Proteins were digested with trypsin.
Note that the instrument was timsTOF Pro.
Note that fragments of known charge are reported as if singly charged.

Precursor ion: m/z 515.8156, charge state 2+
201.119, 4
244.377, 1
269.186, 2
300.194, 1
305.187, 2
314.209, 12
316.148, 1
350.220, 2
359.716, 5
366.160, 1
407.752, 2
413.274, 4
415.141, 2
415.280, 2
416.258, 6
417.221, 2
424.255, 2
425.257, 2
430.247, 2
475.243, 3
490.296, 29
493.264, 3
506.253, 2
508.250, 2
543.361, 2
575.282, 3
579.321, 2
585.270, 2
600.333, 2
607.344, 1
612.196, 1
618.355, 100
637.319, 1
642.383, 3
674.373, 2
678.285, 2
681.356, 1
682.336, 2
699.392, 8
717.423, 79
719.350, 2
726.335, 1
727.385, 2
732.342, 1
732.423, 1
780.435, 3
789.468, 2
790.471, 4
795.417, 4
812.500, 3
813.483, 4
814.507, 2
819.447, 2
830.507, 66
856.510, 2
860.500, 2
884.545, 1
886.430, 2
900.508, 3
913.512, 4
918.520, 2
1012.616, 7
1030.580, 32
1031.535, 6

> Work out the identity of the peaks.
  314.21 b3
  413.27 b4
  490.30 y3
  618.36 y4
  642.38 b6
  717.42 y5
  812.50 y6-H2O
  813.48 y6-NH3
  830.51 y6
  856.51 b7

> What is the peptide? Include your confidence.
SLLVQTK(hib)R [90%]

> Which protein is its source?
Large ribosomal subunit protein uL3 (Rpl3, P27659), residues 350 to 357 (shared; other genes: 1).

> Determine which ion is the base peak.
It is y4 at m/z 618.355: the last 4 residues (QTKR), charge 1+.

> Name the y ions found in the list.
y3, y4, y5 and y6.